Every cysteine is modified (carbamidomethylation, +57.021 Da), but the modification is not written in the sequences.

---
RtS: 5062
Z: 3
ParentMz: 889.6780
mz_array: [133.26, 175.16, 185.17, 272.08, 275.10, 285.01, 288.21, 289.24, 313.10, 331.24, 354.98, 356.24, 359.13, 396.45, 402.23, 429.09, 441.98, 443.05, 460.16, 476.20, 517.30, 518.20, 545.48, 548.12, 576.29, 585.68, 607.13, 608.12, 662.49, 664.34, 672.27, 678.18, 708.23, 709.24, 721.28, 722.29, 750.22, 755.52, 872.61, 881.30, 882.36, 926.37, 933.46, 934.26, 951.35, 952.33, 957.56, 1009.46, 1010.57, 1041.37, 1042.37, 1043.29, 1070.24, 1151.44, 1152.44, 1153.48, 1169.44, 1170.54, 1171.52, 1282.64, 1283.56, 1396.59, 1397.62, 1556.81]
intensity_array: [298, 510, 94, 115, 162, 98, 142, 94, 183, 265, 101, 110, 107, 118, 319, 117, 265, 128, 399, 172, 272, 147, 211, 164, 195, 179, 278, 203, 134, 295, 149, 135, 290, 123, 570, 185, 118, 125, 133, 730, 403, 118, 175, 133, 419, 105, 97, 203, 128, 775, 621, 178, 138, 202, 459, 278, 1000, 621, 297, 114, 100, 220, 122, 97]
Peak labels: y1+ = 175.16, y2+ = 288.21, y3+ = 402.23, y4+ = 517.30, y5+ = 664.34, y6+ = 721.28, y7+ = 881.30, y8+ = 1041.37, y9+ = 1169.44, y10+ = 1282.64, y11+ = 1396.59, b3+ = 460.16, b4+ = 607.13, b5+ = 708.23, b7+ = 951.35, b7++ = 476.20, b11++ = 750.22, y9-H2O+ = 1151.44, y9-NH3+ = 1152.44, b2-H2O+ = 313.10, b5+ M+1 = 709.24, y6+ M+1 = 722.29, y7+ M+1 = 882.36, b7+ M+1 = 952.33, y8+ M+1 = 1042.37, y9-NH3+ M+1 = 1153.48, y9+ M+1 = 1170.54, y10+ M+1 = 1283.56, y11+ M+1 = 1397.62
Assignment: (ac)-CQEFTNECCNIQCCGFDNIR
Probability: 65%
Measured neutral mass: 2666.012 Da

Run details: Sampled organism(s): Danio rerio. Recorded for this sample: material: extracellular vesicles. Proteolysis: trypsin. Fragmentation was carried out by HCD, with LTQ Orbitrap as the instrument. Fragments were measured at unit resolution, so match them within 0.5 m/z.